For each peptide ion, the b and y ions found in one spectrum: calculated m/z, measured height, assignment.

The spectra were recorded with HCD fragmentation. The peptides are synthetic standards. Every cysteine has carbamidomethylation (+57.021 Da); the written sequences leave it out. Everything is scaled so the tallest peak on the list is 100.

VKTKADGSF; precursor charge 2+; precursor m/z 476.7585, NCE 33
166.086	51	y1
228.171	14	b2
253.118	13	y2
427.224	27	y8^2
496.204	5	y5
624.299	13	y6
700.399	5	b7
725.346	100	y7
787.431	17	b8
853.441	21	y8

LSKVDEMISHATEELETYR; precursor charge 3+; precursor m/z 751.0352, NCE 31
175.119	29	y1
201.123	26	b2
329.218	19	b3
338.182	10	y2
428.287	43	b4
439.230	29	y3
543.314	14	b5
568.273	24	y4
570.790	19	b10^2
606.308	17	b11^2
624.796	40	y10^2
668.312	33	y11^2
681.357	33	y5
721.353	5	b13^2
724.854	12	y12^2
790.375	14	y13^2
803.397	17	b7
810.399	33	y6
854.896	21	y14^2
912.409	83	y15^2
916.481	5	b8
939.442	40	y7
961.944	90	y16^2
1003.513	17	b9
1025.991	26	y17^2
1040.490	100	y8
1069.507	14	y18^2
1111.527	93	y9
1248.585	24	y10
1335.618	38	y11

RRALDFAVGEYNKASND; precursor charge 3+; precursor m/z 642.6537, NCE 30
134.045	29	y1
248.088	11	y2
306.682	100	b5^2
335.120	8	y3
380.217	5	b6^2
406.157	3	y4
415.735	18	b7^2
465.269	27	b8^2
493.780	5	b9^2
534.252	4	y5
558.301	60	b10^2
612.358	8	b5
639.833	19	b11^2
696.855	34	b12^2
760.902	27	b13^2
796.421	17	b14^2
811.358	4	y7
839.937	9	b15^2
896.958	4	b16^2
997.422	7	y9
1314.596	7	y12

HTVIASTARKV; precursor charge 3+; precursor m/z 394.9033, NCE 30
239.114	100	b2
331.203	11	y6^2
338.182	63	b3
366.722	13	y7^2
423.264	32	y8^2
451.266	55	b4
472.798	13	y9^2
522.303	11	b5
523.322	37	y10^2
533.312	13	b10^2
574.367	26	y5
661.399	76	y6
732.436	87	y7
845.520	39	y8
944.589	5	y9

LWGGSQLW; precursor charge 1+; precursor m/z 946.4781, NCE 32
205.097	63	y1
300.171	100	b2
318.181	68	y2
414.214	25	b4
629.304	76	b6
742.388	28	b7

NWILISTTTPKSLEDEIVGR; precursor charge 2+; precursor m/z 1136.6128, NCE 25
175.119	4	y1
232.140	9	y2
301.130	46	b2
331.209	4	y3
414.214	79	b3
444.293	9	y4
527.298	63	b4
573.336	35	y5
640.382	29	b5
688.362	8	y6
727.414	11	b6
773.410	4	y14^2
816.926	21	y15^2
873.468	20	y16^2
930.010	35	y17^2
986.552	34	y18^2
1017.521	12	y9
1030.557	4	b9
1079.591	6	y19^2
1127.609	56	b10
1145.616	3	y10
1242.669	100	y11
1342.737	4	b12
1343.717	33	y12
1444.764	30	y13
1545.812	23	y14
1584.863	6	b14
1632.844	77	y15
1699.890	16	b15
1745.928	29	y16
1859.012	16	y17

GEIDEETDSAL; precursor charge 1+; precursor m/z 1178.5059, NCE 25
187.071	9	b2
290.171	3	y3
300.155	9	b3
415.182	15	b4
506.246	19	y5
544.225	27	b5
635.288	17	y6
673.268	57	b6
764.331	6	y7
774.315	46	b7
879.358	7	y8
889.342	60	b8
976.374	67	b9
992.442	6	y9
1047.411	100	b10